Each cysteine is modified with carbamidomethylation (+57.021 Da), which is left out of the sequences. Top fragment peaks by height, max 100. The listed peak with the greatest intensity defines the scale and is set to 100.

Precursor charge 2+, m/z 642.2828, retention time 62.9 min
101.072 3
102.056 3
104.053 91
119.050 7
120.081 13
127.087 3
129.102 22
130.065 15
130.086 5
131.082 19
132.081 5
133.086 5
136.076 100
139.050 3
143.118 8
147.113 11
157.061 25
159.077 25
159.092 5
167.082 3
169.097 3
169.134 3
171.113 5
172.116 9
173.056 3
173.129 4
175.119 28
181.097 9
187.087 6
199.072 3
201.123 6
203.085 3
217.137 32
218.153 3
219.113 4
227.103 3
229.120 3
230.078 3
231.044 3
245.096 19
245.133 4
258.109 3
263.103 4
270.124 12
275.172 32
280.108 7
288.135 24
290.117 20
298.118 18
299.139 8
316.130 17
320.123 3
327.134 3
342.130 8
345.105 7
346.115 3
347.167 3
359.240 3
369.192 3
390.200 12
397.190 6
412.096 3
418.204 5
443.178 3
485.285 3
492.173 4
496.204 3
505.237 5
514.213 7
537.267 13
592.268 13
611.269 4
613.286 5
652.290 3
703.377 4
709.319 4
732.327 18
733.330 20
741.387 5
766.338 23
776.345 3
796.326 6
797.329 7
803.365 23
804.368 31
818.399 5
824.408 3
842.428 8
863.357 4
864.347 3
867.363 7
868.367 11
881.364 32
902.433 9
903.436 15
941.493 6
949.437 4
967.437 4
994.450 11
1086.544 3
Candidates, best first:
* SAMIDGGDFDGAK [0.99]
Modifications: none | Elemental formula: C53H82N14O21S | Calculated monoisotopic mass: 1282.5500 Da | Error: +0.8 ppm | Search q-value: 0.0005
Matched peaks: 147.113 [y1], 218.153 [y2], 275.172 [y3], 390.200 [y4], 537.267 [y5], 652.290 [y6], 709.319 [y7], 766.338 [y8], 881.364 [y9], 994.450 [y10], 159.077 [b2], 290.117 [b3], 129.102 [y1-H2O], 130.086 [y1-NH3], 201.123 [y2-NH3], 863.357 [y9-H2O], 131.082 [a2], 230.078 [internal DGG], 320.123 [internal GDF], 345.105 [internal DGGD], 104.053 [imm. M], 120.081 [imm. F]

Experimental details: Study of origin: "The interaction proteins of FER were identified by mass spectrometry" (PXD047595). The sample comes from Arabidopsis thaliana. Recorded for this sample: genotype: FER-GFP transgenic; treatment: FER-GFP pull-down. Enzyme: trypsin. For these measurements the instrument was Q Exactive Plus and fragmentation was done by HCD.